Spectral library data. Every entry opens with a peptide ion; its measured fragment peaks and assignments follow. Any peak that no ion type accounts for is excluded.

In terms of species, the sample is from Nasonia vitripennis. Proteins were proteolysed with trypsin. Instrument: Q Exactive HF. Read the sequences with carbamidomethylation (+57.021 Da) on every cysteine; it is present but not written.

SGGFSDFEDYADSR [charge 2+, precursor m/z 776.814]
peak(120.081, 999) imm(F)
peak(136.076, 391) imm(Y)
peak(145.061, 117) b2
peak(175.119, 280) y1
peak(202.082, 316) b3
peak(262.150, 634) y2
peak(321.155, 372) a4
peak(349.148, 135) b4
peak(448.214, 163) y4
peak(611.276, 301) y5
peak(726.302, 311) y6
peak(855.343, 373) y7
peak(1002.416, 445) y8
peak(1117.439, 423) y9
peak(1204.472, 692) y10
Match confidence: 99%

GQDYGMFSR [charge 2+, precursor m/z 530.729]
peak(84.045, 102) imm(Q-NH3)
peak(120.081, 178) imm(F)
peak(136.075, 999) imm(Y)
peak(158.092, 124) a2
peak(169.060, 613) b2-NH3
peak(175.119, 356) y1
peak(186.087, 819) b2
peak(262.150, 147) y2
peak(284.087, 368) b3-NH3
peak(301.114, 325) b3
peak(392.194, 120) y3-NH3
peak(409.219, 263) y3
peak(447.149, 92) b4-NH3
peak(540.262, 166) y4
peak(597.279, 950) y5
peak(760.342, 723) y6
peak(875.367, 931) y7
Match confidence: 99%

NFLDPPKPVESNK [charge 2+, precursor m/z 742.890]
peak(120.080, 115) imm(F)
peak(129.102, 588) y1-H2O
peak(147.113, 250) y1
peak(234.123, 537) a2
peak(262.118, 483) b2
peak(375.200, 120) b3
peak(498.275, 326) y9++
peak(673.344, 213) y6
peak(795.409, 565) b7-NH3
peak(909.487, 101) b8
peak(995.549, 999) y9
Match confidence: 99%

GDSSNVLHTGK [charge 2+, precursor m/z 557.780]
peak(84.081, 652) imm(K-NH3)
peak(86.097, 830) imm(L/I)
peak(87.056, 185) imm(N)
peak(110.071, 402) imm(H)
peak(129.102, 999) y1-H2O
peak(130.086, 262) y1-NH3
peak(145.060, 105) a2
peak(147.113, 568) y1
peak(173.055, 326) b2
peak(204.135, 271) y2
peak(305.181, 485) y3
peak(442.243, 469) y4
peak(471.752, 378) y9++
peak(555.328, 543) y5
peak(654.388, 260) y6
peak(768.443, 385) y7
peak(855.464, 232) y8
peak(942.505, 176) y9
Match confidence: 99%

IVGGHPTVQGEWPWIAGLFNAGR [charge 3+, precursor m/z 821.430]
peak(175.118, 125) y1
peak(201.123, 120) TV internal
peak(256.144, 274) WP-CO internal
peak(284.139, 404) WP internal
peak(397.221, 127) PWI internal
peak(464.259, 132) b5
peak(468.256, 86) PWIA internal
peak(564.288, 228) y5
peak(601.327, 169) y11++
peak(679.846, 147) b13++
peak(680.343, 177) b13++ 13C
peak(734.394, 873) y7
peak(805.431, 999) y8
peak(889.481, 93) b9
peak(918.515, 549) y9
peak(1075.548, 592) b11
peak(1104.589, 251) y10
peak(1201.644, 474) y11
peak(1233.627, 102) a12
peak(1234.627, 110) a12 13C
peak(1261.630, 583) b12
Match confidence: 99%